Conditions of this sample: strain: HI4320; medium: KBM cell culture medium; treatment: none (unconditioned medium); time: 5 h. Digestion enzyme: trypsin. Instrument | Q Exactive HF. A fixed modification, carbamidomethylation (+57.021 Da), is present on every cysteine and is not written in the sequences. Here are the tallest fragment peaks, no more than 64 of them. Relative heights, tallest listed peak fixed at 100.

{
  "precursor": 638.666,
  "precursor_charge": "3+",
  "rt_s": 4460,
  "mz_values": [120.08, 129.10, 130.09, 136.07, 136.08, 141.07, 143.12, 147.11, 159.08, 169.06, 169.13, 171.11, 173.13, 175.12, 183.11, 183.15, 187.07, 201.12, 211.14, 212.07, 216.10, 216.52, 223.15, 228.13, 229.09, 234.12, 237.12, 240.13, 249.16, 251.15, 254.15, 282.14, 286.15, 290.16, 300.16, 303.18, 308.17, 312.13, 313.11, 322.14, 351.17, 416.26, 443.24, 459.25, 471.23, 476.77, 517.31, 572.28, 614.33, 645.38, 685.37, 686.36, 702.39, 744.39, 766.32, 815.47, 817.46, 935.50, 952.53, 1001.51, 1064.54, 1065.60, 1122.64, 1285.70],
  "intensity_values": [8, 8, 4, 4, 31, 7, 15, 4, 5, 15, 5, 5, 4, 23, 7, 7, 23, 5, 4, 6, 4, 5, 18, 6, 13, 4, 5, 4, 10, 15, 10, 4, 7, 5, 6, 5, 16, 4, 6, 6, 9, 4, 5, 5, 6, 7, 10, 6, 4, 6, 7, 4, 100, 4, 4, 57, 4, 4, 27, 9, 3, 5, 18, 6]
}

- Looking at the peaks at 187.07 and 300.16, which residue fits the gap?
  The spacing of 113.09 matches leucine or isoleucine (L/I), whose residue mass is 113.08.

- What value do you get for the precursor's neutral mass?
  With 1.00728 as the proton mass, (m/z − 1.00728) × 3 = 1912.976 Da.

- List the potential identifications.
    EGLNNTYGLHIGQTLQR, probability 99%

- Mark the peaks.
  136.08 is imm Y; 143.12 is internal GL-28; 159.08 is a2; 169.06 is b2-18; 171.11 is internal GL; 175.12 is y1; 187.07 is b2; 216.10 is internal NT; 223.15 is internal LH-28; 228.13 is internal LN; 229.09 is internal NN; 251.15 is internal LH; 282.14 is b3-18; 286.15 is y2-17; 300.16 is b3; 303.18 is y2; 308.17 is internal GLH; 322.14 is internal TYG; 416.26 is y3; 471.23 is internal YGLH; 476.77 is y8^2+; 517.31 is y4; 685.37 is y6-17; 702.39 is y6; 815.47 is y7; 935.50 is y8-17; 952.53 is y8; 1122.64 is y10; 1285.70 is y11

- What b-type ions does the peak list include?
  b2 and b3.

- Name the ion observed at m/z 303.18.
  The peak at m/z 303.18 is assigned to y2, which represents the last 2 residues (QR), charge 1+.

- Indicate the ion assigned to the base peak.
  At m/z 702.39 the ion is y6, which denotes the last 6 residues (GQTLQR), charge 1+.

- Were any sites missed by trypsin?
  No, none.